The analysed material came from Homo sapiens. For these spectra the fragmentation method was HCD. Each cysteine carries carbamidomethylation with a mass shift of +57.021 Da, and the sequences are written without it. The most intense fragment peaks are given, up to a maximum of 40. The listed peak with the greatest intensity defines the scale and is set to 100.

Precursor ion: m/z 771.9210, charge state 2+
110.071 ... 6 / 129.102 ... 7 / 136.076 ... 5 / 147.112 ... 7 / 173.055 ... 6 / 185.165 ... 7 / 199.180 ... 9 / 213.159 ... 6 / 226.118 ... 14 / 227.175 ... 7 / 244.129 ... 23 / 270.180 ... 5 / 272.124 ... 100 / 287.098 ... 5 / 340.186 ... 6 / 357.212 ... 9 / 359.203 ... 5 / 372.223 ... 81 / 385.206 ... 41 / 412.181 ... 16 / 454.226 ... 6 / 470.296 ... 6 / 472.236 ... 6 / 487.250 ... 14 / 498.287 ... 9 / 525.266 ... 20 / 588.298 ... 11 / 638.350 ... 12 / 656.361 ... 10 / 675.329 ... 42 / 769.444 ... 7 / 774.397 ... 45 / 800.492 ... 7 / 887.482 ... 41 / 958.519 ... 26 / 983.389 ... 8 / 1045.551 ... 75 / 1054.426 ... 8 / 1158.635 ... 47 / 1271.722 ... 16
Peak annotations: 147.11 is y1 +K, 372.22 is y3 +PQ, 487.25 is y4 +D, 588.30 is y5 +T, 675.33 is y6 +S, 774.40 is y7 +V, 887.48 is y8 +I, 958.52 is y9 +A, 1045.55 is y10 +S, 1158.64 is y11 +L, 1271.72 is y12 +I, 173.06 is b2 +DG, 272.12 is b3 +V, 385.21 is b4 +I, 498.29 is b5 +L, 656.36 is b7 +SA, 769.44 is b8 +I, 129.10 is y1-H2O, 638.35 is b7-H2O, 244.13 is a3, 357.21 is a4, 470.30 is a5, 185.17 is int. VI-CO, 199.18 is int. IL-CO, 213.16 is int. VI, 226.12 is int. PQ, 227.18 is int. IL, 270.18 is int. GVI
Likeliest peptide: DGVILSAIVSTDPQK
How sure: confident
Alternatives: none
PTMs: none
Monoisotopic mass: 1541.8301 Da
Backbone bonds with an ion: 12 of 14
Source protein: Beta,beta-carotene 15,15'-dioxygenase (BCO1, Q9HAY6)
Position in protein: 471-485
Organism: Homo sapiens
Neutral mass: 1541.827 Da
Order not fixed by the main ion series: D1-G2, P13-Q14